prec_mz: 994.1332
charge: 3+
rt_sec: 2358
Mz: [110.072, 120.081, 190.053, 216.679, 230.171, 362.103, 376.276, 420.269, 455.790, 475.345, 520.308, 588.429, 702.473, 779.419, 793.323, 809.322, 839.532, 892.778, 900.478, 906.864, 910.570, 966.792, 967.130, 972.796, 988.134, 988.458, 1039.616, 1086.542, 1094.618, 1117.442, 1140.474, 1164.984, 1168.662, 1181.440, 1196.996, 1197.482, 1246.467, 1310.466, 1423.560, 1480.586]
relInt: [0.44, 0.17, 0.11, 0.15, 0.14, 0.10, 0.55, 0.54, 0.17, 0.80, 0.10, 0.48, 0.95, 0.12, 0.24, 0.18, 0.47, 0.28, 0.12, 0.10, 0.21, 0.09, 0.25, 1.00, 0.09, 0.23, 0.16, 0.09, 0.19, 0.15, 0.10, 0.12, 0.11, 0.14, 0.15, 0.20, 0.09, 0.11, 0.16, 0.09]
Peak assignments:
- 376.276: y1 +K(+229.16)
- 475.345: y2 +V
- 588.429: y3 +I
- 702.473: y4 +N
- 839.532: y5 +H
- 420.269: y5^2
- 910.570: y6 +A
- 455.790: y6^2
- 1039.616: y7 +E
- 520.308: y7^2
- 1168.662: y8 +E
- 779.419: y12^2
- 900.478: y14^2 +EI
- 1086.542: y17^2 +PC(+57.02)D
- 892.778: y21^3
- 190.053: b1 +(+42.01)-M(+15.99)
- 362.103: b3 +DG
- 809.322: b6 +YQR
- 1181.440: b9 +PC(+57.02)D
- 1310.466: b10 +E
- 1423.560: b11 +I
- 1480.586: b12 +G
- 906.864: b15^2 +FNA
- 1196.996: b20^2
- 1117.442: b9-CH4SO
- 972.796: parent-CH4SO^3
- 988.134: parent-H2O^3
- 988.458: parent-NH3^3
- 110.072: imm H
- 120.081: imm F
- 230.171: whole tag
Peptide: (+42.01)-M(+15.99)DGYQRPC(+57.02)DEIGFNAEEAHNIVK(+229.16)
Confidence: near certain, 99%
Mods: acetylation on the N-terminus, oxidation on M1, carbamidomethylation on C8 and a TMT 6/10/11-plex tag on K23 | Monoisotopic mass: 2979.3694 Da | Mass error: +2.8 ppm | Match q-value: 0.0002 | Stretches of unproven order: Y4-R6, P7-D9, F13-A15

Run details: Sample species: Rattus norvegicus. Sample conditions: material: adenohypophysis; multiplexed conditions: negative control and GnRH (gonadorelin) treated. Enzymatic digestion was performed using trypsin. The measurements used Q Exactive HF as the mass spectrometer and HCD for fragmentation.